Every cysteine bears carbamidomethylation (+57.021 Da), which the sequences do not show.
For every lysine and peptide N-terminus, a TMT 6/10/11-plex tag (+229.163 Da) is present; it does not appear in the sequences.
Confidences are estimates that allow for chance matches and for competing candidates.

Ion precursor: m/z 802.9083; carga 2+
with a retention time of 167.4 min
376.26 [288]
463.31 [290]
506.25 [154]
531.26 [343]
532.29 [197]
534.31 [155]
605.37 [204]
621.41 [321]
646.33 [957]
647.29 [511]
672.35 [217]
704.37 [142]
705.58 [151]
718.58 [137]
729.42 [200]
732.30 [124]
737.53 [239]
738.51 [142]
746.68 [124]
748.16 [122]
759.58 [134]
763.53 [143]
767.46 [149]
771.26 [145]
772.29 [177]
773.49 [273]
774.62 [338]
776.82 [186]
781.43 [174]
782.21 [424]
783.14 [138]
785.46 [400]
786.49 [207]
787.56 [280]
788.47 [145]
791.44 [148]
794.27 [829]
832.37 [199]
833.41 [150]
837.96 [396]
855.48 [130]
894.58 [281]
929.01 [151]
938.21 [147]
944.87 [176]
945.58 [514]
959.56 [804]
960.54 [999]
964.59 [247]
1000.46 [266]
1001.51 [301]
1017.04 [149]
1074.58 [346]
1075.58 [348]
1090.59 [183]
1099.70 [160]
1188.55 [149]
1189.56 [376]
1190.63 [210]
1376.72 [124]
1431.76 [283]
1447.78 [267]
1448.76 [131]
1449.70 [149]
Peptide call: WDDGESLGVLER (confidence 55%)
Measured neutral mass: 1603.802 Da
Ions assigned: 531.26 = b2; 646.33 = b3; 647.29 = b3 13C; 773.49 = y7; 794.27 = p-H2O++; 832.37 = b5; 959.56 = y9; 1074.58 = y10; 1188.55 = b9; 1189.56 = y11; 1190.63 = y11 13C

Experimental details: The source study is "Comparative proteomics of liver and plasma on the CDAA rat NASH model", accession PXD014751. Organism of origin: Rattus norvegicus. The sample: strain: Han Wistar (RjHan:WI); time: 12 weeks on diet; diet: CDAA and CSAA animals mixed in one TMT plex. Enzymatic digestion was performed using trypsin. Instrument = Orbitrap Fusion Lumos; fragmentation = CID. Fragments were measured at unit resolution, so match them within 0.5 m/z.